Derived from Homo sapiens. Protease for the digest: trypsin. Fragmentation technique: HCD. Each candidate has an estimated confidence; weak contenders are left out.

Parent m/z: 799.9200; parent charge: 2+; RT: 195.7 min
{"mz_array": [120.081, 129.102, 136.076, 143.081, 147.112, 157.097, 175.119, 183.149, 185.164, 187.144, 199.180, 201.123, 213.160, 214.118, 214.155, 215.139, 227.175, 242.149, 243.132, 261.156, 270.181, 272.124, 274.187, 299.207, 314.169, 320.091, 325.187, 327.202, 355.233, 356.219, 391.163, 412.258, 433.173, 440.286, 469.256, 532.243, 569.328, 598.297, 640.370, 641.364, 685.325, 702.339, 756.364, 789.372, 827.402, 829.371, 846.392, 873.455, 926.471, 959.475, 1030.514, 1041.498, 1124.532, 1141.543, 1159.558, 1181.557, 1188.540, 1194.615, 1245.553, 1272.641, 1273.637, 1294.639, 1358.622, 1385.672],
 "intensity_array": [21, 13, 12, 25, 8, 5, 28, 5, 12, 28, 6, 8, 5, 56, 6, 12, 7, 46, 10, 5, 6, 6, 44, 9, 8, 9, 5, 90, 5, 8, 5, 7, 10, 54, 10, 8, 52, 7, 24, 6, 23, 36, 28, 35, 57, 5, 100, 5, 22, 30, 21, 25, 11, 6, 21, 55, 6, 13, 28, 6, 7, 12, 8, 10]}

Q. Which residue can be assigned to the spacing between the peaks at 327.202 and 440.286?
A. The peaks are 113.084 apart, matching leucine or isoleucine (L/I) with residue mass 113.084.

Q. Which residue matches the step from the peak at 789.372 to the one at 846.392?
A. Gap of 57.020 observed, consistent with residue mass 57.021 for glycine (G).

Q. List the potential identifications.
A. (carb)-AVLLEALGSPSEDVR
Reliability: 99%

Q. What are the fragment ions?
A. 175.119: y1, 185.164: internal VL-CO, 199.180: internal LL-CO, 213.160: internal VL, 214.118: b2, 215.139: internal LE-CO, 227.175: internal LL, 242.149: internal ALG, 243.132: internal LE, 272.124: internal SPS, 274.187: y2, 299.207: a3, 314.169: internal LEA, 327.202: b3, 356.219: internal LLE, 440.286: b4, 569.328: b5, 640.370: b6, 702.339: y6, 789.372: y7, 829.371: y8-NH3, 846.392: y8, 959.475: y9, 1030.514: y10, 1141.543: y11-H2O, 1159.558: y11, 1272.641: y12, 1273.637: y12 iso1

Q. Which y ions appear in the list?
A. y1, y2, y6, y7, y8, y9, y10, y11 and y12.

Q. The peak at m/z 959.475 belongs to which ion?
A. The identity of the m/z 959.475 peak is y9: the last 9 residues (LGSPSEDVR), charge 1+.